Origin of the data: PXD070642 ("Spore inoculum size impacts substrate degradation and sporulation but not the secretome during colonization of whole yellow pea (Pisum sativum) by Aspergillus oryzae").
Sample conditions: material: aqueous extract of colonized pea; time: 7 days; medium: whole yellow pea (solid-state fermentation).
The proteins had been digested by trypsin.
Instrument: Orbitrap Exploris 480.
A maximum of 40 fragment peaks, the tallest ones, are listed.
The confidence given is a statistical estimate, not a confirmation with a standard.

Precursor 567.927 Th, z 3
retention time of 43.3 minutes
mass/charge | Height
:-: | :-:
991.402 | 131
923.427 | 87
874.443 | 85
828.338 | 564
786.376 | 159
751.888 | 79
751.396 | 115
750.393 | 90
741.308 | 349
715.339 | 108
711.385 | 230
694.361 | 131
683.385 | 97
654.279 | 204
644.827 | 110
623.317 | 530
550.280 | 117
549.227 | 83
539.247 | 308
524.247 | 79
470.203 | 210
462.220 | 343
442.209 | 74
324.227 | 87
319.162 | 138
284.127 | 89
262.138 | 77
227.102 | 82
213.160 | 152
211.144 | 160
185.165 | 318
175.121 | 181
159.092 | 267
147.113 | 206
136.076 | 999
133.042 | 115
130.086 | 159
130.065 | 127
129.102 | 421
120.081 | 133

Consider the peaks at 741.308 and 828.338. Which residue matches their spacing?
Observed 87.030, residue mass 87.032, matched to serine (S).

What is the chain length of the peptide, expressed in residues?
Residue count: 15.

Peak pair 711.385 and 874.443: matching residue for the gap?
The gap comes to 163.058. The residue that fits is tyrosine (Y), residue mass 163.063.

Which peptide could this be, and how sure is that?
KLPEGWYSSDGYGDK
Certainty: near certain, 99%
Lower-ranked matches: none found

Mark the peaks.
147.113 is y1, 262.138 is y2, 319.162 is y3, 539.247 is y5, 654.279 is y6, 741.308 is y7, 828.338 is y8, 991.402 is y9, 711.385 is b6, 874.443 is b7, 129.102 is y1-18, 130.086 is y1-17, 694.361 is b6-17, 683.385 is a6, 211.144 is int(LP), 227.102 is int(PE), 284.127 is int(PEG), 470.203 is int(PEGW), 136.076 is imm. Y, 159.092 is imm. W

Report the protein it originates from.
DNA, SC113 (AO090120000416, Q2U618, Aspergillus oryzae), residues 191 to 205.